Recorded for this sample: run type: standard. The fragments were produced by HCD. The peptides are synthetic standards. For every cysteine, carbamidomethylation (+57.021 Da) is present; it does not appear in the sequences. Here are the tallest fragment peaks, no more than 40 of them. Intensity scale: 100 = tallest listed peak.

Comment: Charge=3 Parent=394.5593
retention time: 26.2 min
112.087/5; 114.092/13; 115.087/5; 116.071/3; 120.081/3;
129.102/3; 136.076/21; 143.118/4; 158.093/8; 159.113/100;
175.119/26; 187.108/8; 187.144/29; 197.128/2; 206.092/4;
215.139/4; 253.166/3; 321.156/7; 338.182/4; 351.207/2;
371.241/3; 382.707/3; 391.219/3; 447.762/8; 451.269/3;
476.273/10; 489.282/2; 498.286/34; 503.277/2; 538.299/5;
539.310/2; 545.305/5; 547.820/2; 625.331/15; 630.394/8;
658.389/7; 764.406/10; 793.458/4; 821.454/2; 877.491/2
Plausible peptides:
* SVTLRSSLYR [firm]
PTMs: none
Molecular formula: C51H88N16O16
Monoisotopic mass: 1180.6564 Da
Explained intensity: 79%
Bonds covered: 9 of 9
Peak assignments:
112.087/5 = imm(R-NH3); 114.092/13 = n/a; 115.087/5 = n/a; 116.071/3 = n/a; 120.081/3 = n/a;
129.102/3 = n/a; 136.076/21 = imm(Y); 143.118/4 = n/a; 158.093/8 = y1-NH3; 159.113/100 = a2;
175.119/26 = y1; 187.108/8 = b2; 187.144/29 = int. TL-CO; 197.128/2 = int. TL-H2O; 206.092/4 = n/a;
215.139/4 = int. TL; 253.166/3 = n/a; 321.156/7 = y2-NH3; 338.182/4 = y2; 351.207/2 = n/a;
371.241/3 = int. TLR; 382.707/3 = y6-NH3²⁺; 391.219/3 = y6²⁺; 447.762/8 = y7²⁺; 451.269/3 = y3;
476.273/10 = n/a; 489.282/2 = y8-H2O²⁺; 498.286/34 = y8²⁺; 503.277/2 = n/a; 538.299/5 = y4;
539.310/2 = y9-NH3²⁺; 545.305/5 = n/a; 547.820/2 = y9²⁺; 625.331/15 = y5; 630.394/8 = n/a;
658.389/7 = n/a; 764.406/10 = y6-NH3; 793.458/4 = n/a; 821.454/2 = n/a; 877.491/2 = y7-NH3